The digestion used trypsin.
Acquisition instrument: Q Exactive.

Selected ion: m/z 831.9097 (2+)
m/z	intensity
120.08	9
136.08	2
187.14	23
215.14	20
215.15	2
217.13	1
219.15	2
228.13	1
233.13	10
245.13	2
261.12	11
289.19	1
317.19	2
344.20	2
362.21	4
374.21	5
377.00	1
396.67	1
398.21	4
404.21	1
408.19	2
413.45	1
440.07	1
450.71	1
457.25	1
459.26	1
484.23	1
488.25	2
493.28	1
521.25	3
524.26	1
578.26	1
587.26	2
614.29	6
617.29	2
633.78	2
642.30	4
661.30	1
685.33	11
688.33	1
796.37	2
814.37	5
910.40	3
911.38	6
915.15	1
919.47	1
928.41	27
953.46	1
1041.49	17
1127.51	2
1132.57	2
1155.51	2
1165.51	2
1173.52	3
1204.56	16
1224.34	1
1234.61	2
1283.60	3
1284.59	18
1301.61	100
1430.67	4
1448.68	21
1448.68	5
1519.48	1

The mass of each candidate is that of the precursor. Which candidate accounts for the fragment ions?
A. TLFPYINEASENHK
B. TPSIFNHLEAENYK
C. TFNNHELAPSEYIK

A fits best. b and y ions matched: 13 for A, 0 for B and 1 for C.

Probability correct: 99%
Peaks accounted for:
imm(F) 120.08
imm(Y) 136.08
a2 187.14
b2 215.14
internal-FP-CO 217.13
internal-IN 228.13
internal-PY-CO 233.13
internal-FP 245.13
internal-PY 261.12
b3-H2O 344.20
b3 362.21
internal-PYI 374.21
y3 398.21
internal-FPY 408.19
b4 459.26
internal-PYIN 488.25
y9^2 521.25
y5 614.29
internal-PYINE 617.29
y11-H2O^2 642.30
y6 685.33
internal-PYINEA 688.33
y7 814.37
y8-H2O 910.40
y8-NH3 911.38
y8 928.41
y9 1041.49
y10 1204.56
y11-H2O 1283.60
y11-NH3 1284.59
y11 1301.61
y12-H2O 1430.67
y12 1448.68